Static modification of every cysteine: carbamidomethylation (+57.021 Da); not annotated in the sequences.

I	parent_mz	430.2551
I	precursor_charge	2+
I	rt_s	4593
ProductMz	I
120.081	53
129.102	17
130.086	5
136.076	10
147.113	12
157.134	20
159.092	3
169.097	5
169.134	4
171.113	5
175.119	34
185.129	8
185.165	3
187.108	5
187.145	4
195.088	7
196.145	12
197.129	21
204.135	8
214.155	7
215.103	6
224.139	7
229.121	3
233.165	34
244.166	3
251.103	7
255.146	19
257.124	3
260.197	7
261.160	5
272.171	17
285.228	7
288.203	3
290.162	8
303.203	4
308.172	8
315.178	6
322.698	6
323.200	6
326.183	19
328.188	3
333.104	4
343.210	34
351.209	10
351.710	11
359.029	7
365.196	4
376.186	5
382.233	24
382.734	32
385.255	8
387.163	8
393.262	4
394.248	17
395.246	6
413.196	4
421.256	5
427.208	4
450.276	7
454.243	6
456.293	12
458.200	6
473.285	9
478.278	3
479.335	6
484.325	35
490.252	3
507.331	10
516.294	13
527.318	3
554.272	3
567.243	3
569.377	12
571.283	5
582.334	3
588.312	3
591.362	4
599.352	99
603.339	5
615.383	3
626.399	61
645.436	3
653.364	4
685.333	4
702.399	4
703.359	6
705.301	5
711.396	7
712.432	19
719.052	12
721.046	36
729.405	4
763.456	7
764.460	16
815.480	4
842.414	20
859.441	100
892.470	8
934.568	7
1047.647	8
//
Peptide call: FLDVIPR
Match probability: 50%
Next best: FLDVLPR, probability 50%
Mass alone cannot separate the I and L versions.
Annotation for the first candidate:
* 175.119 = y(1)
* 272.171 = y(2)
* 385.255 = y(3)
* 484.325 = y(4)
* 599.352 = y(5)
* 712.432 = y(6)
* 261.160 = b(2)
* 376.186 = b(3)
* 255.146 = y(2)-NH3
* 233.165 = a(2)
* 328.188 = int LDV
* 120.081 = imm. F
Probable second peptide in the scan: QLLGIHGLIPAR (3+, m/z 429.93): y(3) 343.210, y(4) 456.293, y(5) 569.377, y(6) 626.399, y(7) 763.456

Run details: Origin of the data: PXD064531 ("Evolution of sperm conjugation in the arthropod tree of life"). Sample details: organism: Cuerna striata; material: spermatostyles (pooled from several males); extract: SDS-PAGE gel slice, in-gel tryptic digest; fraction: gel slice 2. The digestion used trypsin. Note that the instrument was Orbitrap Fusion Lumos.